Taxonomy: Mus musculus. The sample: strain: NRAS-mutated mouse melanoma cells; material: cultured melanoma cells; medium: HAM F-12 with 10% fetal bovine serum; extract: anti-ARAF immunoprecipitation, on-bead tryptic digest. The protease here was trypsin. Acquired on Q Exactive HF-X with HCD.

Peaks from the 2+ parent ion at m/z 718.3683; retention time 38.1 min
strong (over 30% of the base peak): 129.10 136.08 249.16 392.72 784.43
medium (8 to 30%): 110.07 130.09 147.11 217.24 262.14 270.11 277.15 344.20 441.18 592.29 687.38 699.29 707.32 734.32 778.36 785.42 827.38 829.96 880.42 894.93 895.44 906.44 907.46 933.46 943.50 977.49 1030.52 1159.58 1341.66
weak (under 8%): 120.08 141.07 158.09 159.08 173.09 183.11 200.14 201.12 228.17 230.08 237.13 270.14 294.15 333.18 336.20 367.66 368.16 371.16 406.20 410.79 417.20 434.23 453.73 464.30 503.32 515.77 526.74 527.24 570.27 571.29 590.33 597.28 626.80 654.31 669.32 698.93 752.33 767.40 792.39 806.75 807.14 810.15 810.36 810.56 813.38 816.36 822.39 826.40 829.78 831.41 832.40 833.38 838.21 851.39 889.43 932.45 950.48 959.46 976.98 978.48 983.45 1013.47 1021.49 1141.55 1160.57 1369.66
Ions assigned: y1-H2O at 129.10, y1-NH3 at 130.09, imm(Y) at 136.08, y1 at 147.11, y2-H2O at 228.17, a2 at 249.16, b2 at 277.15, b3 at 406.20, y4 at 503.32, y9++ at 515.77, y10-H2O++ at 571.29, y8 at 943.50, y9 at 1030.52, y10 at 1159.58
Peptide call: YIESPDVEKEVK
How sure: 0.90
Theoretical neutral mass: 1434.7242 Da | Mass error: -1.5 ppm | Intensity explained: 29% | Protein match: Transcription initiation factor TFIID subunit 7 (Taf7, Q9R1C0) | Location: 156-167 | Organism: Mus musculus